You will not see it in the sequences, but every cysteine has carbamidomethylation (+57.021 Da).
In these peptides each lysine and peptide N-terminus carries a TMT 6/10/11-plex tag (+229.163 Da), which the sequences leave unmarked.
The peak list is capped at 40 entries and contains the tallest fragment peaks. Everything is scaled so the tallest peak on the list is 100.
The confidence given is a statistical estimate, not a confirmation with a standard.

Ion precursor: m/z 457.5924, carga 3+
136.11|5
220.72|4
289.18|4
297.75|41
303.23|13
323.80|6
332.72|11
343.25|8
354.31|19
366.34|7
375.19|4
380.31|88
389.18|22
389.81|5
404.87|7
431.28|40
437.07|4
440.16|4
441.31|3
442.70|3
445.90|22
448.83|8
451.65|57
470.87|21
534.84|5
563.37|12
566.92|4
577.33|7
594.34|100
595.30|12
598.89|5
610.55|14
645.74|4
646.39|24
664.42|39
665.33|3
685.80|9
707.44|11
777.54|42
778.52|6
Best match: AVYTLYQQR (confidence 99%)
Mods: only the fixed ones
Elemental formula: C60[13C]4H100N15[15N]O17
Monoisotopic mass: 1369.7557 Da
Error: -0.2 ppm
Explained intensity: 85%
Bonds covered: 6 of 8
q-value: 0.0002
Assigned peaks: 136.11 Y immonium; 297.75 y4(2+); 303.23 y2; 323.80 b4-18(2+); 332.72 b4(2+); 354.31 y5(2+); 380.31 b5-18(2+); 389.18 b5(2+); 404.87 y6(2+); 431.28 y3; 451.65 prec-18(3+); 470.87 b6(2+); 534.84 b7(2+); 563.37 b3; 577.33 y4-17; 594.34 y4; 595.30 y4 13C; 598.89 b8(2+); 646.39 b4-18; 664.42 b4; 665.33 b4 13C; 707.44 y5; 777.54 b5; 778.52 b5 13C

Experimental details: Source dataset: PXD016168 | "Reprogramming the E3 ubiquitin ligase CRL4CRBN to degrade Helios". The sample was taken from Homo sapiens. Sample details: run type: fraction series; strain: Jurkat; material: cells; health: T-cell acute lymphoblastic leukemia cell line; time: 4 hours; tmt channels: vehicle (DMSO) x3, ALV1 1 µM, ALV2 1 µM; fraction: 24. Peptides were generated by digestion with trypsin. Data were collected with CID fragmentation on Orbitrap Fusion Lumos. MS2 resolution: low (0.5 m/z tolerance).